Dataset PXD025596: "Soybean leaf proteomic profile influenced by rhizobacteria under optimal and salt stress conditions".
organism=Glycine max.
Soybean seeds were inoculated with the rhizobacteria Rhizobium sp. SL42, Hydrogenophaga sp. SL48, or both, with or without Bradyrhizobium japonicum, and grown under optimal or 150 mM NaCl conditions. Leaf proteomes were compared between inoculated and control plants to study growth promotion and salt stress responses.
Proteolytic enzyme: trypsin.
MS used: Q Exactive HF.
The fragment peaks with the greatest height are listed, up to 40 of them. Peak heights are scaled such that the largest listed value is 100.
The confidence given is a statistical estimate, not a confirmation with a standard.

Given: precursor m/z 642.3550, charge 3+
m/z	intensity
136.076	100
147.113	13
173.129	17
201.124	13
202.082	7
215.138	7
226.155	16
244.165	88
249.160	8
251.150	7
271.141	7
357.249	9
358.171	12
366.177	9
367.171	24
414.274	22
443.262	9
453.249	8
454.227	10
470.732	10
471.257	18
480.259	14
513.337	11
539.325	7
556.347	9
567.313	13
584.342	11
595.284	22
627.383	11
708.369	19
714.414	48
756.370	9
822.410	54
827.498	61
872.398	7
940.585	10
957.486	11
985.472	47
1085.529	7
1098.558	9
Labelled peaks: 147.113 = y1 +K, 244.165 = y2 +P, 357.249 = y3 +L, 414.274 = y4 +G, 513.337 = y5 +V, 627.383 = y6 +N, 714.414 = y7 +S, 827.498 = y8 +L, 940.585 = y9 +I, 367.171 = b3 +TQH, 480.259 = b4 +L, 595.284 = b5 +D, 708.369 = b6 +L, 822.410 = b7 +N, 985.472 = b8 +Y, 1098.558 = b9 +I, 226.155 = y2-H2O, 173.129 = internal LS-CO, 201.124 = internal LS, 202.082 = internal SN, 251.150 = internal HL, 271.141 = internal NVG, 358.171 = internal SNVG, 366.177 = internal HLD, 136.076 = imm. Y
Possible sequences:
1. TQHLDLNYILSNVGLPK, confident, 99%
Mods: none
Molecular formula: C87H141N23O26
Error: +0.7 ppm
Share of listed intensity explained: 82%
Bonds covered: 14 of 16
Measured neutral mass: 1924.043 Da
Residues whose order the peaks leave open: T1-H3